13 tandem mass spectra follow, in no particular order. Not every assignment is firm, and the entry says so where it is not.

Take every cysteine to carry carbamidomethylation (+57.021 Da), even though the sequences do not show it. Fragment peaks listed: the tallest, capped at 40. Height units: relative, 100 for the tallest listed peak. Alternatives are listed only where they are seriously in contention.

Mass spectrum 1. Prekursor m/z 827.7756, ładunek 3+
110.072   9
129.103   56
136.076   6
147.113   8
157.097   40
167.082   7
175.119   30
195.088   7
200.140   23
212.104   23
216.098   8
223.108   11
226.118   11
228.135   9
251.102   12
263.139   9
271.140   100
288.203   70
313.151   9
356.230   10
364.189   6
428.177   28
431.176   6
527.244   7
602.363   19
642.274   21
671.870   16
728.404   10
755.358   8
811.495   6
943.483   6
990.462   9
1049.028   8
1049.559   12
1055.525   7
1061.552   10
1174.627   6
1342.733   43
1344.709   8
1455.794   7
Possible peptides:
* GVNLPNTDVDLPALSEKDKADLR picked at isotope +1, 98%
PTMs: none | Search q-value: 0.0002 | Taxon: Neurospora crassa | Neutral mass: 2480.305 Da (M+1 peak)
Ion assignments:
129.103  a2
157.097  b2
175.119  y1
200.140  int(KA)
212.104  int(PN)
216.098  int(NT)
228.135  int(NL)
271.140  b3
288.203  y2
313.151  int(PNT)
428.177  int(PNTD)
431.176  int(TDVD)
527.244  int(PNTDV)
602.363  y5
642.274  int(PNTDVD)
671.870  y12^2
728.404  y13^2
943.483  y17^2
1049.028  y19^2
1061.552  y9
1174.627  y10
1342.733  y12
1455.794  y13

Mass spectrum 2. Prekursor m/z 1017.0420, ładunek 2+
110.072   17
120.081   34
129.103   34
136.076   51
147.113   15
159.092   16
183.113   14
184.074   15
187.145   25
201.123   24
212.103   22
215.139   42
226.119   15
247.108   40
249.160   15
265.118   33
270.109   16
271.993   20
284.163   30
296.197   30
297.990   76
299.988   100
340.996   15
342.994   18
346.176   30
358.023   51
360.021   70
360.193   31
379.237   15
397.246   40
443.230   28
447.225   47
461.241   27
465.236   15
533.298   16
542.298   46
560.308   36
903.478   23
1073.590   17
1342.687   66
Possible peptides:
* YTVTLIPGDGIGAE[Methyl]VAESVK, 35%
Neutral mass: 2032.069 Da
Ion assignments:
129.103  y1-H2O
136.076  imm Y
147.113  y1
247.108  b2-H2O
265.118  b2
270.109  int(PGD)
346.176  b3-H2O
447.225  b4-H2O
465.236  b4
533.298  y5
560.308  b5-H2O
903.478  y9
1073.590  y11
1342.687  y14

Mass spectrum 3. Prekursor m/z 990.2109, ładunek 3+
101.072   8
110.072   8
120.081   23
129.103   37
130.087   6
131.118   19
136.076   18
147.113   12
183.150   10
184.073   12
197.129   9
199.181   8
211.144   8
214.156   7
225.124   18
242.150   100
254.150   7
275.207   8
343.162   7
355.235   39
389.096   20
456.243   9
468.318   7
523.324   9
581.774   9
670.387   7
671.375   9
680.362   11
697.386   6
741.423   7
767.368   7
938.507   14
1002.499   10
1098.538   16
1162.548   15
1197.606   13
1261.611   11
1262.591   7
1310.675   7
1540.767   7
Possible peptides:
* IQLIDNLLDKVNTLIVCGGM[Oxidation]AFTFKK picked at isotope +1, 85%
PTMs: oxidation on M20 | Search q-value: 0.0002 | Taxon: Neurospora crassa | Neutral mass: 2967.611 Da (M+1 peak)
Ion assignments:
101.072  imm Q
120.081  imm F
129.103  y1-H2O
130.087  y1-NH3
147.113  y1
214.156  a2
225.124  b2-NH3
242.150  b2
275.207  y2
343.162  int(IDN)
355.235  b3
456.243  int(LIDN)
468.318  b4
523.324  y4
581.774  y10^2
670.387  y5
680.362  b6-NH3
697.386  b6
741.423  y6
938.507  y9-CH4SO
1002.499  y9
1098.538  y10-CH4SO
1162.548  y10
1197.606  y11-CH4SO
1261.611  y11

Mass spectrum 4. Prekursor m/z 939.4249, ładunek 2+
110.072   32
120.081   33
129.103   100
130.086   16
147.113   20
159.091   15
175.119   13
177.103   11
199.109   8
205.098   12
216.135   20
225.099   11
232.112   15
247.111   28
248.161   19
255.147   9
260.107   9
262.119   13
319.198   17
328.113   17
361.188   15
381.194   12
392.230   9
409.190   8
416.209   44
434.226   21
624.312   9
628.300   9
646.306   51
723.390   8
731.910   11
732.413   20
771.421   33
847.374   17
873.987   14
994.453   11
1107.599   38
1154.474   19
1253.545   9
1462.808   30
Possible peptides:
* SKGFGFVCFSNPDDATK picked at isotope +1, 99%
PTMs: only the fixed ones | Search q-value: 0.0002 | Taxon: Neurospora crassa | Neutral mass: 1876.835 Da (M+1 peak)
Ion assignments:
120.081  imm F
129.103  y1-H2O
130.086  y1-NH3
147.113  y1
177.103  int(GF-CO)
199.109  b2-NH3
205.098  int(GF)
216.135  b2
232.112  int(VC-CO)
248.161  y2
255.147  b3-H2O
260.107  int(VC)
262.119  int(GFG)
319.198  y3
328.113  int(PDD)
409.190  int(GFGF)
416.209  y4-H2O
434.226  y4
624.312  b6
628.300  y6-H2O
646.306  y6
723.390  b7
847.374  y8
994.453  y9
1154.474  y10
1253.545  y11

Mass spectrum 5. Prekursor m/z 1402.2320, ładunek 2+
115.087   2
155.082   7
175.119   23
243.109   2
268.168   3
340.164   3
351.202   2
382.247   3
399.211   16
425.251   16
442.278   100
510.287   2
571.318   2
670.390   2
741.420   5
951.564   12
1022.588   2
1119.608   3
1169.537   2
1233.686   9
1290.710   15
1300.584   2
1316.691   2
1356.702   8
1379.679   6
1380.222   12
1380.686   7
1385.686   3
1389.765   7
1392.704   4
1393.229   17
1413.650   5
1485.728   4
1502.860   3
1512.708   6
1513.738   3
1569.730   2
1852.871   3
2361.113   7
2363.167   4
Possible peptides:
* GNARPTGGAGCVAMLVGPNAPIAVEPGLR picked at isotope +1, 99%
PTMs: only the fixed ones | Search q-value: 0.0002 | Taxon: Neurospora crassa | Neutral mass: 2802.449 Da (M+1 peak)
Ion assignments:
155.082  int(GP)
175.119  y1
243.109  b3
399.211  b4
425.251  y4-NH3
442.278  y4
510.287  int(PIAVE)
571.318  y5
670.390  y6
741.420  y7
951.564  y9
1022.588  y10
1119.608  y11-NH3
1169.537  b13
1233.686  y12
1290.710  y13
1300.584  b14
1389.765  y14
1392.704  precursor-H2O^2
1393.229  precursor-NH3^2
1413.650  b15
1502.860  y15

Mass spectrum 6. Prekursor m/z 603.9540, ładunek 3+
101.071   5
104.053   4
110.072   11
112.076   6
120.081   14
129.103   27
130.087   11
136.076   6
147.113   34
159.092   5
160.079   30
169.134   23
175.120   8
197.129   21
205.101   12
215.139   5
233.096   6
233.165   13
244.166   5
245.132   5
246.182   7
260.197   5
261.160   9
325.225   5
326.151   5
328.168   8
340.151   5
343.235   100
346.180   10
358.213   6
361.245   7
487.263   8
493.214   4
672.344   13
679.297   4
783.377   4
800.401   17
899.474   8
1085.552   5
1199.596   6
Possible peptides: not identified
Neutral mass: 1808.840 Da

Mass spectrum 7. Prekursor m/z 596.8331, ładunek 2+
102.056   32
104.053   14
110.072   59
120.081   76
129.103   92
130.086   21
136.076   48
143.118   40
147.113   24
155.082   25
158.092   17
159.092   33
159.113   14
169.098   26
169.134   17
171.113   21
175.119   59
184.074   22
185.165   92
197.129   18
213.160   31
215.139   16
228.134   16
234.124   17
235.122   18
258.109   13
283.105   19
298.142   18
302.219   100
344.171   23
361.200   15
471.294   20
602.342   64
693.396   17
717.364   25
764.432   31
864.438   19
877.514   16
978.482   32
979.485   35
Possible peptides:
* VSELALYD[Methyl]IR, 25%
* VSELALYDIR[Methyl], 5%
Positional isomers that this scan does not fully resolve.
Neutral mass: 1191.652 Da
Ion assignments for the first candidate:
102.056  imm E
136.076  imm Y
158.092  y1-NH3
159.113  a2
169.098  b2-H2O
175.119  y1
298.142  b3-H2O
693.396  y5
764.432  y6
877.514  y7

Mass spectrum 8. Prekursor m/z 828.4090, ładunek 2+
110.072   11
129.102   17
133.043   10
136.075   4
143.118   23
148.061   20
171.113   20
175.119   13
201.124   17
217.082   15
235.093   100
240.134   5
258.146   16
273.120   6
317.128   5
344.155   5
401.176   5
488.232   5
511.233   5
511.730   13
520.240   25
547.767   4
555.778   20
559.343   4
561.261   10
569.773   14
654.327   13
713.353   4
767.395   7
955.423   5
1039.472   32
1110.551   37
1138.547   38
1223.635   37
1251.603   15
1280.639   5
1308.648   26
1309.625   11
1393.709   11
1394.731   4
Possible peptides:
* TGNAGPRPACGVIGISQ[Deamidated], 99%
PTMs: deamidation on Q17 | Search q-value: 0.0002 | Taxon: Neurospora crassa | Neutral mass: 1654.803 Da
Ion assignments:
133.043  imm C(cam)
143.118  int(IG-CO)
148.061  y1
171.113  int(IG)
201.124  int(IS)
217.082  y2-H2O
235.093  y2
240.134  int(GIS-H2O)
258.146  int(GIS)
273.120  b3
317.128  int(CGV)
344.155  b4
401.176  b5
511.233  b11-H2O^2
511.730  b11-NH3^2
520.240  b11^2
561.261  b12-NH3^2
569.773  b12^2
654.327  b7
1039.472  b11
1110.551  a12
1138.547  b12
1223.635  a13
1251.603  b13
1308.648  b14

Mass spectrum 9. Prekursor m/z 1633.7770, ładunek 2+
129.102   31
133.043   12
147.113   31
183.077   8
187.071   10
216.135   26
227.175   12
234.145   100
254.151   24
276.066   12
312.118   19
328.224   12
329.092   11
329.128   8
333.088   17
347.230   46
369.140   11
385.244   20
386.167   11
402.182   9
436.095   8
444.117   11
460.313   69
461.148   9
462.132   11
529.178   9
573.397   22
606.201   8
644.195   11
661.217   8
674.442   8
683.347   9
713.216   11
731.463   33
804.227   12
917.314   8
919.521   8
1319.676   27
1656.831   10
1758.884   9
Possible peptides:
* EAEGCDCLQGFQITHSLGGGTGAGMGTLLISK picked at isotope +1, 85%
PTMs: only the fixed ones | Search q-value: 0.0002 | Taxon: Neurospora crassa | Neutral mass: 3265.539 Da (M+1 peak)
Ion assignments:
129.102  y1-H2O
133.043  imm C(cam)
147.113  y1
183.077  b2-H2O
187.071  int(EG)
216.135  y2-H2O
227.175  int(LL)
234.145  y2
276.066  int(CD)
312.118  b3-H2O
328.224  int(TLL)
333.088  int(GCD)
347.230  y3
369.140  b4-H2O
385.244  int(GTLL)
402.182  int(CLQ)
436.095  int(CDC)
460.313  y4
462.132  int(EGCD)
529.178  b5-H2O
573.397  y5
644.195  b6-H2O
674.442  y6
731.463  y7
804.227  b7-H2O
917.314  b8-H2O
919.521  y9
1319.676  y15

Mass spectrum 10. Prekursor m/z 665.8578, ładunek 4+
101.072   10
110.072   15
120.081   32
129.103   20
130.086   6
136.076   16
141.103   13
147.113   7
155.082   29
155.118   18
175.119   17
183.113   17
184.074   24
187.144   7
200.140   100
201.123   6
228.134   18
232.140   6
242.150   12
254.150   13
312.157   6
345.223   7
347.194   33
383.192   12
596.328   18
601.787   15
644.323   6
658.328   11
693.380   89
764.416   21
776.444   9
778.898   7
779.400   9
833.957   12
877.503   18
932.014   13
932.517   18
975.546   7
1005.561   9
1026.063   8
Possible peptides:
* NIPGVETSPVDALNLLQLAPGGHLGR plus a sodium ion in place of a proton (+21.982 Da), site not determined, 90%
Taxon: Neurospora crassa | Neutral mass: 2659.402 Da
Ion assignments:
101.072  imm Q
110.072  imm H
155.082  int(PG)
175.119  y1
200.140  a2
228.134  b2
232.140  y2
242.150  int(LQ)
254.150  int(PGV)
345.223  y3
347.194  y7^2
383.192  int(PGVE)
596.328  y6
693.380  y7
764.416  y8
833.957  y16^2
877.503  y9
932.014  y18^2
932.517  y18^2 iso1
1005.561  y10
1026.063  y20^2

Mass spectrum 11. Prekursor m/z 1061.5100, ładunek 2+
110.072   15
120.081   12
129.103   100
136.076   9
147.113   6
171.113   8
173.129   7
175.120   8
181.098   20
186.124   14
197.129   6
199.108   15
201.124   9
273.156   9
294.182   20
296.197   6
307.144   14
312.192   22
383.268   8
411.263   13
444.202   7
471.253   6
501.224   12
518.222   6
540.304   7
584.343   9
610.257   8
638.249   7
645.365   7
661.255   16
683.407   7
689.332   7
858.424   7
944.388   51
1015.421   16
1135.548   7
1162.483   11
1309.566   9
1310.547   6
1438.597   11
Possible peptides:
* SGKPTLVEFFAPWCGHCK picked at isotope +1, 99%
PTMs: only the fixed ones | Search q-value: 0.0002 | Taxon: Neurospora crassa | Neutral mass: 2121.005 Da (M+1 peak)
Ion assignments:
110.072  imm H
120.081  imm F
129.103  y1-H2O
147.113  y1
273.156  b3
294.182  int(PTL-H2O)
307.144  y2
312.192  int(PTL)
411.263  int(PTLV)
444.202  y3
471.253  b5
501.224  y4
540.304  int(PTLVE)
584.343  b6
638.249  int(PWCGH)
661.255  y5
683.407  b7
944.388  y7
1015.421  y8
1162.483  y9
1309.566  y10
1438.597  y11

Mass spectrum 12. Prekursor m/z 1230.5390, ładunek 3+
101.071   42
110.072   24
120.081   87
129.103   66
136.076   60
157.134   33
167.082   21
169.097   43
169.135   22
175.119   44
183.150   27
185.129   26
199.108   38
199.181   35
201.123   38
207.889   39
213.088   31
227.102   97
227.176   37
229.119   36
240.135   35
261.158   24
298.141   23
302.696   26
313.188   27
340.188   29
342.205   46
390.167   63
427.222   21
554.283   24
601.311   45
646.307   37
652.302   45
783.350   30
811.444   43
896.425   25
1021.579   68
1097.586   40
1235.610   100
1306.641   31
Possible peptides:
* LDM[Oxidation]KDEDRTNTFCGT[Phospho]PEYLAPELLMGNGYNK picked at isotope +1, 65%
* LDM[Oxidation]KDEDRTNT[Phospho]FCGTPEYLAPELLMGNGYNK picked at isotope +1, 10%
* LDM[Oxidation]KDEDRTNTFCGTPEY[Phospho]LAPELLMGNGYNK picked at isotope +1, 10%
Positional isomers that this scan does not fully resolve.
Taxon: Neurospora crassa | Neutral mass: 3688.595 Da (M+1 peak)
Ion assignments for the first candidate:
120.081  imm F
129.103  y1-H2O
136.076  imm Y
201.123  a2
229.119  b2
261.158  y2
298.141  y5^2
340.188  int(PEL)
390.167  int(PEY)
652.302  y6
783.350  y7
896.425  y8
1235.610  y11
1306.641  y12

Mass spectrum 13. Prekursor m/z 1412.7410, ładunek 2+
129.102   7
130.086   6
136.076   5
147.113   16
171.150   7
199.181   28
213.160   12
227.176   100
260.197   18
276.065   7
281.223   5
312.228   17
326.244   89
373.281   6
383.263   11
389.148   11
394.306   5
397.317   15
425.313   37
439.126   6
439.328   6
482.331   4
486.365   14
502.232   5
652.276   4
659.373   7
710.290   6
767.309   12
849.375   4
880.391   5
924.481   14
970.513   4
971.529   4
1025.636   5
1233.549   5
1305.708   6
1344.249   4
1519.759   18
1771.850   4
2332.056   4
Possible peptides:
* LLVVIGPCSIHDPNAALEYCDLLLK picked at isotope +1, 90%
PTMs: only the fixed ones | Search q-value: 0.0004 | Taxon: Neurospora crassa | Neutral mass: 2823.467 Da (M+1 peak)
Ion assignments:
129.102  y1-H2O
130.086  y1-NH3
136.076  imm Y
147.113  y1
199.181  a2
213.160  int(LV)
227.176  b2
260.197  y2
276.065  int(CD)
312.228  int(LVV)
326.244  b3
373.281  y3
389.148  int(CDL)
397.317  a4
425.313  b4
439.126  int(YCD)
486.365  y4
502.232  int(CDLL)
710.290  int(PCSIHD)
924.481  y7

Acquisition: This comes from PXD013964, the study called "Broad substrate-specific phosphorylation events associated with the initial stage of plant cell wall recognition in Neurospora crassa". This sample is of Neurospora crassa origin. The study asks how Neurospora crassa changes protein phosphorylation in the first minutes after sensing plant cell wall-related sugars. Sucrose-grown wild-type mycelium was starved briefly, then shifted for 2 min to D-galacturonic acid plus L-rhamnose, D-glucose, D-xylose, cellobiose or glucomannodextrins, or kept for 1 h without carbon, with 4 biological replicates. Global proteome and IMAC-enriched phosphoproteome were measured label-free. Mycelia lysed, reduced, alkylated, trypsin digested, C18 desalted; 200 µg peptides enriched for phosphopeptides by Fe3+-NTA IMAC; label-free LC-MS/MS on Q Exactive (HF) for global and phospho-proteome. Protease used: trypsin.